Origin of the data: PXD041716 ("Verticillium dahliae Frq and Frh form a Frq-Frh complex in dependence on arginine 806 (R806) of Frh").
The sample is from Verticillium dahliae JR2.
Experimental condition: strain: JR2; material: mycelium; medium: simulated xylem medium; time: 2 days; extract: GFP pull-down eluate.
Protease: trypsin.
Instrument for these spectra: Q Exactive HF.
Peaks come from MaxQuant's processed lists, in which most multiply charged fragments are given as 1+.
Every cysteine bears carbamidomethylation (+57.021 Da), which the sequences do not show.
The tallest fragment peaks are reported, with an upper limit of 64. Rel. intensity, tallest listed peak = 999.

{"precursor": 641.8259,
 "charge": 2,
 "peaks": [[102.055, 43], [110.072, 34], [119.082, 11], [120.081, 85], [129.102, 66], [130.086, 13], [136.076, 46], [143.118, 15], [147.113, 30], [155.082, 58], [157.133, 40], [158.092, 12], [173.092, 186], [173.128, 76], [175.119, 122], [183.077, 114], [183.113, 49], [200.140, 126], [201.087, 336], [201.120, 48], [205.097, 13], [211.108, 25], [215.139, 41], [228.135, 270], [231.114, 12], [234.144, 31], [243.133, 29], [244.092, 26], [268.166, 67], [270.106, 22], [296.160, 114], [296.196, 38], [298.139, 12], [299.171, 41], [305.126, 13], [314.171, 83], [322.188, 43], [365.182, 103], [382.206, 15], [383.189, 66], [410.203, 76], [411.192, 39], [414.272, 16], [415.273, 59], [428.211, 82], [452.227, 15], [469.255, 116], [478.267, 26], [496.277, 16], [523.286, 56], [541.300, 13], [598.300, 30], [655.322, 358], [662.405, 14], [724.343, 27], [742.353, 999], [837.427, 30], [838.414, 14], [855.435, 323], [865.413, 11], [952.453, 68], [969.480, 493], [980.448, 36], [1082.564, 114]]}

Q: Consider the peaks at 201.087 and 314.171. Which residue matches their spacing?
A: Gap 113.084: leucine or isoleucine (L/I), residue mass 113.084.

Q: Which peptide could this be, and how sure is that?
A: EALNISGEFFR
Confidence: confident, 99%

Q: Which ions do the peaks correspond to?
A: 175.119 y1+ +R, 322.188 y2+ +F, 469.255 y3+ +F, 598.300 y4+ +E, 655.322 y5+ +G, 742.353 y6+ +S, 855.435 y7+ +I, 969.480 y8+ +N, 1082.564 y9+ +L, 201.087 b2+ +EA, 314.171 b3+ +L, 428.211 b4+ +N, 541.300 b5+ +I, 158.092 y1-NH3+, 452.227 y3-NH3+, 724.343 y6-H2O+, 837.427 y7-H2O+, 838.414 y7-NH3+, 952.453 y8-NH3+, 183.077 b2-H2O+, 296.160 b3-H2O+, 410.203 b4-H2O+, 411.192 b4-NH3+, 523.286 b5-H2O+, 102.055 a1+, 173.092 a2+, 200.140 int LN-CO, 228.135 int LN, 299.171 int ALN, 120.081 F immonium

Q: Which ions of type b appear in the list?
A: b2, b3, b4 and b5.